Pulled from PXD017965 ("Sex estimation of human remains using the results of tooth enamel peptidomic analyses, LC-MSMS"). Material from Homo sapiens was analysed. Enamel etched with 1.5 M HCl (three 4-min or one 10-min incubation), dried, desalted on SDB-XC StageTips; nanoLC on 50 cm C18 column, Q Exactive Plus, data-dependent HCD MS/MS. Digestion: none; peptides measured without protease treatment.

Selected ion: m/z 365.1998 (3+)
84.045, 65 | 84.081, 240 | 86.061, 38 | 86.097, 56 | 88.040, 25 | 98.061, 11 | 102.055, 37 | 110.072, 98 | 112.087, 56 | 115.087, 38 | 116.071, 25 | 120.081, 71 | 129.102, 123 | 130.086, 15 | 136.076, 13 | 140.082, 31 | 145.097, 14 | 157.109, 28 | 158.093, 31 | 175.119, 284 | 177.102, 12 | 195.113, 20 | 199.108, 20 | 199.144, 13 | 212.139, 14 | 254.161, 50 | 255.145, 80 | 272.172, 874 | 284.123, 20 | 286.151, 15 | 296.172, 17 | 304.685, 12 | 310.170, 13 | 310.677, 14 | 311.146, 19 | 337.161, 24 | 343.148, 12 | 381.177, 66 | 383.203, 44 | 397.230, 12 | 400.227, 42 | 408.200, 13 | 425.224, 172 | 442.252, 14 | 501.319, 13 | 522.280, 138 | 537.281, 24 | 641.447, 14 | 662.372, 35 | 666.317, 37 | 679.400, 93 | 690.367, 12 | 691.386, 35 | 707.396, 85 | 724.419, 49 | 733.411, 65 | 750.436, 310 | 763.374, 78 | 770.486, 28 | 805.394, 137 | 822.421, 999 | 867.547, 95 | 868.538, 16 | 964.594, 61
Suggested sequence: RERPPADPR [very strong]
Precursor error: -1.2 ppm
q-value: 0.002
Protein: Lipolysis-stimulated lipoprotein receptor (LSR, Q86X29)
Location: 557-565
Organism: Homo sapiens
Assigned peaks:
84.045, 65 [immonium E-18] | 84.081, 240 [unknown] | 86.061, 38 [unknown] | 86.097, 56 [unknown] | 88.040, 25 [immonium D] | 98.061, 11 [unknown] | 102.055, 37 [immonium E] | 110.072, 98 [unknown] | 112.087, 56 [immonium R-17] | 115.087, 38 [unknown] | 116.071, 25 [unknown] | 120.081, 71 [unknown] | 129.102, 123 [unknown] | 130.086, 15 [unknown] | 136.076, 13 [unknown] | 140.082, 31 [unknown] | 145.097, 14 [unknown] | 157.109, 28 [y1-18] | 158.093, 31 [y1-17] | 175.119, 284 [y1] | 177.102, 12 [unknown] | 195.113, 20 [int PP] | 199.108, 20 [unknown] | 199.144, 13 [unknown] | 212.139, 14 [unknown] | 254.161, 50 [y2-18] | 255.145, 80 [y2-17] | 272.172, 874 [y2] | 284.123, 20 [int PAD] | 286.151, 15 [b2] | 296.172, 17 [unknown] | 304.685, 12 [unknown] | 310.170, 13 [b5-17(2+)] | 310.677, 14 [unknown] | 311.146, 19 [unknown] | 337.161, 24 [unknown] | 343.148, 12 [unknown] | 381.177, 66 [int PPAD] | 383.203, 44 [int ERP] | 397.230, 12 [unknown] | 400.227, 42 [unknown] | 408.200, 13 [unknown] | 425.224, 172 [b3-17] | 442.252, 14 [b3] | 501.319, 13 [unknown] | 522.280, 138 [b4-17] | 537.281, 24 [y5-18] | 641.447, 14 [unknown] | 662.372, 35 [unknown] | 666.317, 37 [unknown] | 679.400, 93 [a6] | 690.367, 12 [b6-17] | 691.386, 35 [unknown] | 707.396, 85 [b6] | 724.419, 49 [unknown] | 733.411, 65 [unknown] | 750.436, 310 [unknown] | 763.374, 78 [unknown] | 770.486, 28 [unknown] | 805.394, 137 [b7-17] | 822.421, 999 [b7] | 867.547, 95 [unknown] | 868.538, 16 [unknown] | 964.594, 61 [unknown]